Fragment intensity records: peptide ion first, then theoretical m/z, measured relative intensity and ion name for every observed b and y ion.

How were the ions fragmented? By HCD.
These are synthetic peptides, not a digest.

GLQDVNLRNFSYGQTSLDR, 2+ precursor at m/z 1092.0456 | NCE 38
171.113/100 [b2]
175.119/999 [y1]
290.146/90 [y2]
299.171/50 [b3]
403.230/30 [y3]
414.198/220 [b4]
490.262/90 [y4]
513.267/80 [b5]
591.310/90 [y5]
719.368/40 [y6]
776.390/160 [y7]
778.894/30 [y13++]
835.916/30 [y14++]
885.450/549 [y15++]
896.495/120 [b8]
939.453/90 [y8]
1010.538/30 [b9]
1026.485/200 [y9]
1173.553/130 [y10]
1287.596/210 [y11]

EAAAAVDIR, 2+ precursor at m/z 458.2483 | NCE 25
175.119/40 [y1]
201.087/180 [b2]
272.124/120 [b3]
287.171/30 [y5++]
288.203/470 [y2]
322.690/80 [y6++]
343.161/50 [b4]
358.208/60 [y7++]
403.230/370 [y3]
414.198/30 [b5]
502.298/619 [y4]
573.336/999 [y5]
644.373/430 [y6]
715.410/400 [y7]
786.447/20 [y8]

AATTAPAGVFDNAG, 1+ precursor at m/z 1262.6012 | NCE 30
244.129/40 [b3]
345.177/60 [b4]
416.214/100 [b5]
523.215/60 [y5]
641.325/60 [b8]
679.305/50 [y7]
740.394/40 [b9]
847.394/999 [y9]
918.432/110 [y10]

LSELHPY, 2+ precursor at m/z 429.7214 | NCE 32
182.081/705 [y1]
201.123/353 [b2]
279.134/808 [y2]
330.166/73 [b3]
416.193/294 [y3]
529.277/103 [y4]
658.320/235 [y5]
745.352/999 [y6]